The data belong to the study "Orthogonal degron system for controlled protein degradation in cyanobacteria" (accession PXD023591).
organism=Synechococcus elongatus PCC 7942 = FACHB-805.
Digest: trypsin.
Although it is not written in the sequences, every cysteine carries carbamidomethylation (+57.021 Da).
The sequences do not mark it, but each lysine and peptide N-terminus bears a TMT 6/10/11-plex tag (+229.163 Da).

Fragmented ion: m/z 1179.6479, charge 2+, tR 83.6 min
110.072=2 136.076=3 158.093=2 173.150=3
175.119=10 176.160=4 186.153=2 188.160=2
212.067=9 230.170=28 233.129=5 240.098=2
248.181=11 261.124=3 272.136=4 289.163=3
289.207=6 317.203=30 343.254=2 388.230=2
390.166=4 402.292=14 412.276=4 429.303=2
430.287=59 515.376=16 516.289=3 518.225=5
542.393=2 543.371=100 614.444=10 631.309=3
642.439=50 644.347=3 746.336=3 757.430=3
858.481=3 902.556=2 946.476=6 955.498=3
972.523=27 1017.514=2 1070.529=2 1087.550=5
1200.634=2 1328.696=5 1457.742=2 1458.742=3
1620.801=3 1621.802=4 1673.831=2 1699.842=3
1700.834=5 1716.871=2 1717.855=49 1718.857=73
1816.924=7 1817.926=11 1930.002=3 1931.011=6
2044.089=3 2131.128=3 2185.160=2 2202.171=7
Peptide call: SLLVPYEQLNNTLQQVNR, confident, 98%
PTMs: only the fixed ones; Elemental formula: C101[13C]4H173N28[15N]O32; Theoretical neutral mass: 2357.2906 Da; Bond coverage: 13 of 17
Peak annotations:
136.076 imm Y
158.093 y1-NH3
175.119 y1
230.170 cleaved tag
233.129 internal-PY-CO
261.124 internal-PY
272.136 y2-NH3
289.163 y2
289.207 a1
317.203 b1
388.230 y3
390.166 internal-PYE
402.292 a2
412.276 b2-H2O
430.287 b2
515.376 a3
516.289 y4
518.225 internal-PYEQ
543.371 b3
614.444 a4
631.309 internal-PYEQL
642.439 b4
644.347 y5
757.430 y6
858.481 y7
902.556 b6
955.498 y8-NH3
972.523 y8
1699.842 y14-NH3
1716.871 y14